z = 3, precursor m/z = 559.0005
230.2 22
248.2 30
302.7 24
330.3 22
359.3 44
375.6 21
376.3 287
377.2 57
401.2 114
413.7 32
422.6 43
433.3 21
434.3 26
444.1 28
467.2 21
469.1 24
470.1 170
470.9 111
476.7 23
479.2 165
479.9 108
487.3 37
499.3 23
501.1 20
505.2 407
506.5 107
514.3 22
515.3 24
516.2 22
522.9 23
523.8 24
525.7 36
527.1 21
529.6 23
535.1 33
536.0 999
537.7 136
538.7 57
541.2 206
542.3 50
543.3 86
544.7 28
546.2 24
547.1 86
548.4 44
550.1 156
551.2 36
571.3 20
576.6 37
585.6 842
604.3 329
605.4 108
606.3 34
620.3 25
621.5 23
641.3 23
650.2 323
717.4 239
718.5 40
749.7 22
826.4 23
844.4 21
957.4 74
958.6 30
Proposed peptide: [+229.1629]-NAGVEGSLIVEK[+229.1629] at M+1 (prob. 0.90) / [+229.1629]-QLQTAVSNVEK[+229.1629] (prob. 0.05)
More than one sequence is compatible with the scan.
Modified residues: a TMT 6/10/11-plex tag on the N-terminus and a TMT 6/10/11-plex tag on K12
Calculated mass: 1672.9765 Da
Explained intensity: 67%
Backbone bonds with an ion: 6 of 11
Measured neutral mass: 1673.980 Da (M+1 peak)
Residues whose order the peaks leave open: N1-V4, E5-S7
Ion assignments, taking the likeliest candidate: 376.3 (y1+); 377.2 (y1+ isotope); 422.6 (b7++); 470.1 (b8-H2O++); 479.2 (b8++); 505.2 (y2+); 536.0 (b9++); 543.3 (a4+ or y8-H2O++); 571.3 (b4+); 585.6 (b10++); 604.3 (y3+); 605.4 (y3+ isotope); 650.2 (b11++); 717.4 (y4+); 718.5 (y4+ isotope); 826.4 (b7-H2O+); 844.4 (b7+); 957.4 (b8+); 958.6 (b8+ isotope)

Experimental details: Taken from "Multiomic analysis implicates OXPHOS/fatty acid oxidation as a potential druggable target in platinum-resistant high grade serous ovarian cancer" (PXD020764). The origin of the sample is Homo sapiens. Conditions of this sample: material: cells; health: high grade serous ovarian cancer; extract: acetyl-lysine peptide enrichment (acetylome); multiplexed conditions: cell line pairs (platinum-sensitive and resistant), carboplatin 8 h, 24 h or vehicle, plus bridge channel. Proteins were subjected to digestion with trypsin. Spectra were acquired by CID fragmentation; the instrument was Orbitrap Fusion. Fragment tolerance: 0.5 m/z.